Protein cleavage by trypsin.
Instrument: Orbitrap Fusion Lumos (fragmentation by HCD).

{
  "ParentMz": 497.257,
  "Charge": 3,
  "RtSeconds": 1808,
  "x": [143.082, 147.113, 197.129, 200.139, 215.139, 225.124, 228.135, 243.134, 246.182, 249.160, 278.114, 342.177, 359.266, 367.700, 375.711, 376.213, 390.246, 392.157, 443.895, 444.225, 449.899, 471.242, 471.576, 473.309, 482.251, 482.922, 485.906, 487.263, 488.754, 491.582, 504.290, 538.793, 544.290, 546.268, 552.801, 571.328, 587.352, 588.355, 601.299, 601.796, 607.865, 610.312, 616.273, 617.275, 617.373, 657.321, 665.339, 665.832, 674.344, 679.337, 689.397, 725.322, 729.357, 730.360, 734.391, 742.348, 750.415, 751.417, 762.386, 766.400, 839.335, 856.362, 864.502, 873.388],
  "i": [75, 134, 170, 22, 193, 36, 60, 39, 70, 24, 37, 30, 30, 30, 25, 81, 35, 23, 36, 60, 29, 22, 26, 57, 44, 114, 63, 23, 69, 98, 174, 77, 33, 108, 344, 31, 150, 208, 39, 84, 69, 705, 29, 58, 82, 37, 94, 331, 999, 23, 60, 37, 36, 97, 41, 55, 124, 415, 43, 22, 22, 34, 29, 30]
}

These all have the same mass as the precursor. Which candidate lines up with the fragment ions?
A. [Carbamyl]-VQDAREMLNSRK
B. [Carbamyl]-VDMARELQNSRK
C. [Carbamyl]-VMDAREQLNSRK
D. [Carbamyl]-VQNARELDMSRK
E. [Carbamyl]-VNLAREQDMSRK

Answer: A

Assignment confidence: fairly confident
Interpreted peaks: 143.082 = b(1); 147.113 = y(1); 200.139 = int. LN-CO; 228.135 = int. LN; 390.246 = y(3); 449.899 = y(11)+++; 487.263 = y(4)-NH3; 491.582 = prec-NH3+++; 504.290 = y(4); 544.290 = y(9)-NH3++; 552.801 = y(9)++; 601.796 = y(10)-NH3++; 610.312 = y(10)++; 617.373 = y(5); 665.339 = y(11)-H2O++; 665.832 = y(11)-NH3++; 674.344 = y(11)++; 725.322 = b(6)-NH3; 742.348 = b(6); 856.362 = b(7)-NH3; 873.388 = b(7)